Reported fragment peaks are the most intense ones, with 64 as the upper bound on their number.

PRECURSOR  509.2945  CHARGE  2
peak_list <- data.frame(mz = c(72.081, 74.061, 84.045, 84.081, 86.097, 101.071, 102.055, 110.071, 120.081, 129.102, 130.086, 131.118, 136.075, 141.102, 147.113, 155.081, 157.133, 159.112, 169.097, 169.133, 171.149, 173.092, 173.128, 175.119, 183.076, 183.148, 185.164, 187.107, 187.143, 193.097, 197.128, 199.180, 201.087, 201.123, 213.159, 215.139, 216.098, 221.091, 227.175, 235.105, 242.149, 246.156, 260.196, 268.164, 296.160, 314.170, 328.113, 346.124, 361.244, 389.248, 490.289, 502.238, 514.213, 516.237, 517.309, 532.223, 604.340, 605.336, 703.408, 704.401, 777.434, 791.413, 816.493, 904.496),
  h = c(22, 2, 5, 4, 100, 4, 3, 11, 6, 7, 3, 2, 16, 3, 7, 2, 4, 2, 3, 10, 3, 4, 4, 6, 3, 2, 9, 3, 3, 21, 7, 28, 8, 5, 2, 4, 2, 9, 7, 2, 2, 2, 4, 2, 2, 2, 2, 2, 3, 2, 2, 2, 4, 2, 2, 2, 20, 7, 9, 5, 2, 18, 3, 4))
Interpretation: ILSVDETIK
Estimated confidence: 0.85
Modifications: none | Formula: C45H80N10O16 | Species: Danio rerio | Neutral mass: 1016.574 Da | Specificity: one end was not made by the enzyme
Peak identities: y1 at 147.113 | y2 at 260.196 | y3 at 361.244 | y4 at 490.289 | y7 at 791.413 | y8 at 904.496 | b2 at 227.175 | y1-H2O at 129.102 | y1-NH3 at 130.086 | a2 at 199.180 | int(SV-CO) at 159.112 | int(SV-H2O) at 169.097 | int(LS-CO) at 173.128 | int(SV) at 187.107 | int(TI-CO) at 187.143 | int(TI-H2O) at 197.128 | int(LS) at 201.123 | int(TI) at 215.139 | int(DET-H2O) at 328.113 | int(DET) at 346.124 | immonium V at 72.081 | immonium T at 74.061 | immonium E-H2O at 84.045 | immonium K-NH3 at 84.081 | immonium L/I at 86.097 | immonium E at 102.055
Likely co-fragmented peptide: EALVSQLTR, 2+, precursor 508.79. Ions: y1 at 175.119 | b2 at 201.087 | b3 at 314.170 | y3 at 389.248 | y4 at 517.309 | y5 at 604.340 | y6 at 703.408 | y7 at 816.493

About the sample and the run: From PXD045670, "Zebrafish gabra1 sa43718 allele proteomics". The sample comes from Danio rerio. Sample details: material: whole brain homogenate. Peptides were generated by digestion with trypsin. These spectra were measured on Q Exactive.